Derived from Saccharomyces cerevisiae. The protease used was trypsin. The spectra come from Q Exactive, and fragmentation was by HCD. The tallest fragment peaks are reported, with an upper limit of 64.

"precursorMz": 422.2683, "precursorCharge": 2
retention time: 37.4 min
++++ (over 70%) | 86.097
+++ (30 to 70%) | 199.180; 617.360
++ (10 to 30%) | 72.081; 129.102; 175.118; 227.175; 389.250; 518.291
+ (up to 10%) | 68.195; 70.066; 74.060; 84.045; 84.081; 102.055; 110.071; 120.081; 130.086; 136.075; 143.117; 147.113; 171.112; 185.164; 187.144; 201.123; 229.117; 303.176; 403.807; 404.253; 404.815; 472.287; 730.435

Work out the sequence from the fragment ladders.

The precursor ion (m/z 422.2683, charge 2+) has a neutral mass of 842.522 Da.

Stepping through the y ions from the C-terminus, beginning from water plus a proton (19.018):
y1 175.118: +156.100 = R
y3 389.250: +214.132 = a gap, perhaps L/I + T
y4 518.291: +129.041 = E
y5 617.360: +99.069 = V
From the last y ion to the whole peptide (MH+): 226.17 = a gap consistent with L/I + L/I

These singly charged ions give only part of the sequence: [226.17]VE[214.132]R.

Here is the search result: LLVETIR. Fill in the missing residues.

- LL: calculated 226.168, observed 226.17
- TI: calculated 214.132, observed 214.132
Calculated mass 842.523 Da; observed 842.522 Da.

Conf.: 98%
What each peak is: {"86.10": "Imm-L/I", "199.18": "a2", "617.36": "y5", "72.08": "Imm-V", "518.29": "y4", "227.18": "b2", "175.12": "y1", "389.25": "y3", "102.06": "Imm-E", "84.05": "Imm-E-H2O", "201.12": "int. VE-CO", "229.12": "int. VE", "74.06": "Imm-T"}